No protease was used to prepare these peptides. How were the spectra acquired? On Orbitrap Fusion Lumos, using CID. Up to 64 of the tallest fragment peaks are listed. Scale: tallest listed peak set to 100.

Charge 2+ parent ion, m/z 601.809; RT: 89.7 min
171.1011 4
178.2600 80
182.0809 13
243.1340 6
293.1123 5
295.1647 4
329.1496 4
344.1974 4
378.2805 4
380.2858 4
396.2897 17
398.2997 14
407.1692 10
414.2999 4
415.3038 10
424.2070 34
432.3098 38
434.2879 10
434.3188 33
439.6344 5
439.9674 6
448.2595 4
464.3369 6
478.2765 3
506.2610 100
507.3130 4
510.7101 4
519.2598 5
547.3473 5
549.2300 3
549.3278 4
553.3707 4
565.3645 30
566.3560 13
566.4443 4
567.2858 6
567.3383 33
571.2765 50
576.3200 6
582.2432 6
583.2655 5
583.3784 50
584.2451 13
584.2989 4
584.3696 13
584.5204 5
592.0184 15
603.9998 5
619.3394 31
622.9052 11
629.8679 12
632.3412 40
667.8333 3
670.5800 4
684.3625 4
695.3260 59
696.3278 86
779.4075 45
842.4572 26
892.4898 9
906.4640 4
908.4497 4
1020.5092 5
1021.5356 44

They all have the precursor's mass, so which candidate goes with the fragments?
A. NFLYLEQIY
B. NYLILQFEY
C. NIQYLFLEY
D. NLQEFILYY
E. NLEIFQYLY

NIQYLFLEY, candidate C.

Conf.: 99%
Explained peaks:
182.0809,y1
293.1123,y2-H2O
424.2070,y3
519.2598,b4
571.2765,y4
632.3412,b5
684.3625,y5
779.4075,b6
892.4898,b7
1021.5356,b8